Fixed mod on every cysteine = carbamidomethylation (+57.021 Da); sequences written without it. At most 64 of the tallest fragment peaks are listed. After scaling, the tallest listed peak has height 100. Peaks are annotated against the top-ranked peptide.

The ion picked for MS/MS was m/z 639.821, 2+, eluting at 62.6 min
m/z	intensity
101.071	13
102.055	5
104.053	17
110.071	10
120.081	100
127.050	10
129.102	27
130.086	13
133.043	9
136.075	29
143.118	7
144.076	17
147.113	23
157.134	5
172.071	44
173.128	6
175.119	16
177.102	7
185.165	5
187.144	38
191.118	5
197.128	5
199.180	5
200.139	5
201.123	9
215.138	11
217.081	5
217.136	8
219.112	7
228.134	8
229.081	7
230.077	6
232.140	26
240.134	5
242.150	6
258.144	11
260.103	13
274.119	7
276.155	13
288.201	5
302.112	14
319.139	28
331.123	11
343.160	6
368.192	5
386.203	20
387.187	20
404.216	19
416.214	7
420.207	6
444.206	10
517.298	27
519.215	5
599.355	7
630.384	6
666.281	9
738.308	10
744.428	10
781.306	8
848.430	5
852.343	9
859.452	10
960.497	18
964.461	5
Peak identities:
147.113	y1 +K
276.155	y2 +E
404.216	y3 +Q
517.298	y4 +I
630.384	y5 +I
744.428	y6 +N
859.452	y7 +D
960.497	y8 +T
172.071	b2 +NG
319.139	b3 +F
129.102	y1-H2O
130.086	y1-NH3
258.144	y2-H2O
386.203	y3-H2O
387.187	y3-NH3
302.112	b3-NH3
144.076	a2
200.139	NI-CO internal
217.081	TD internal
228.134	NI internal
230.077	DN internal
242.150	IQ internal
331.123	TDN internal
343.160	DNI internal
444.206	TDNI internal
101.071	Imm-Q
102.055	Imm-E
120.081	Imm-F
Sequence: NGFTDNIIQEK, probability 99%
Formula: C55H87N15O20
Explained intensity: 59%
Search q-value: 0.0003
Residues whose order the peaks leave open: N1-G2

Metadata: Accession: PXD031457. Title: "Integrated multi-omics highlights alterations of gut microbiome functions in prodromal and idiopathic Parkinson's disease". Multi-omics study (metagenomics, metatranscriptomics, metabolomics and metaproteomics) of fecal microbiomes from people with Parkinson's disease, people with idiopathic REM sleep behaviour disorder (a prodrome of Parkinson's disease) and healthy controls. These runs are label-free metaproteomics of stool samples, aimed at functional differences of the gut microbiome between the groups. Conditions of this sample: organism: human gut metagenome; material: feces. Proteolytic enzyme: trypsin. Note that the instrument was Q Exactive HF.